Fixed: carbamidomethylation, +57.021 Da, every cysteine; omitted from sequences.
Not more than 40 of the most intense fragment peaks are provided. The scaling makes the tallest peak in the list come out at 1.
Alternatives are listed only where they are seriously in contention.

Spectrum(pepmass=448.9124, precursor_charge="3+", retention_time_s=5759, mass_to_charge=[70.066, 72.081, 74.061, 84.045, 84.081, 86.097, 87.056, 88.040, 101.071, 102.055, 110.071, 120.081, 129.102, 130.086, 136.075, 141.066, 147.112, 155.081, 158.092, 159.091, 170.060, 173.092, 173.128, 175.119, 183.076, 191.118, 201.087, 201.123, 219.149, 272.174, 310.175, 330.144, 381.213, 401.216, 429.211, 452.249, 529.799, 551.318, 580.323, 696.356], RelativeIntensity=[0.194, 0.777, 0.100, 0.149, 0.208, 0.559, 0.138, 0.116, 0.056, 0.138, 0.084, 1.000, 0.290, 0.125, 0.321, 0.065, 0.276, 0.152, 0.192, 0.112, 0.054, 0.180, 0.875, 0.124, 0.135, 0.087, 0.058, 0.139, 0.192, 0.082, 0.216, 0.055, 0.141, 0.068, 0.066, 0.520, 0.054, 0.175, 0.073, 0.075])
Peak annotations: [(175.119, "y1 +R"), (529.799, "y9++"), (580.323, "y10++ +T"), (87.056, "a1"), (158.092, "a2"), (72.081, "immonium V"), (74.061, "immonium T"), (84.045, "immonium E-H2O"), (86.097, "immonium L/I"), (88.040, "immonium D"), (102.055, "immonium E")]
Peptide call: NATSDRIELAVR
Estimated confidence: probable
Next best: -
Modifications: none; Elemental formula: C55H97N19O20; Monoisotopic mass: 1343.7157 Da; Precursor mass error: -0.3 ppm; Share of listed intensity explained: 29%; Bonds covered: 3 of 11; From protein: PDZ domain-containing protein (TRIADDRAFT_64065, B3S229); Order taken from the database: N1-A2, S4-V11

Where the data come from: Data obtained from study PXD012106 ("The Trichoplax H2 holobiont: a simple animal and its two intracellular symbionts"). The specimen is from Trichoplax sp. H2. The sample: material: whole animals. The digestion used trypsin. Note that the data were acquired on Q Exactive with HCD fragmentation.